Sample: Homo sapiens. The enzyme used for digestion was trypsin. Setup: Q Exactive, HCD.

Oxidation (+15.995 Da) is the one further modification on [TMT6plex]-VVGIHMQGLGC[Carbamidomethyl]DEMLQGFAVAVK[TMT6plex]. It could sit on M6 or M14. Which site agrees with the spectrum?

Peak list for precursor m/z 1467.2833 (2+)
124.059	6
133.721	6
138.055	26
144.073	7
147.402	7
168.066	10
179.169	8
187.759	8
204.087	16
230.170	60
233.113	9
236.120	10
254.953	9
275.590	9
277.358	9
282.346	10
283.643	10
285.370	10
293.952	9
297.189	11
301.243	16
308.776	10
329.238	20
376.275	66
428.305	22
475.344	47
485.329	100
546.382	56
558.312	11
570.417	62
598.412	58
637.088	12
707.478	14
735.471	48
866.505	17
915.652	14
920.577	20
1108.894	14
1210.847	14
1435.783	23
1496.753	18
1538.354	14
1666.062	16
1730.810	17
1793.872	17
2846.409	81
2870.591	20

Answer: M14 ([TMT6plex]-VVGIHMQGLGC[Carbamidomethyl]DEM[Oxidation]LQGFAVAVK[TMT6plex]). b6 at 866.505 and b12 at 1496.753 can be explained by M14 but not by M6.

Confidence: 90%
Peaks accounted for: intact tag at 230.170; a1 at 301.243; b1 at 329.238; y1 at 376.275; b2 at 428.305; y2 at 475.344; b3 at 485.329; y3 at 546.382; a4 at 570.417; b4 at 598.412; a5 at 707.478; b5 at 735.471; b6 at 866.505; y7 at 920.577; b12 at 1496.753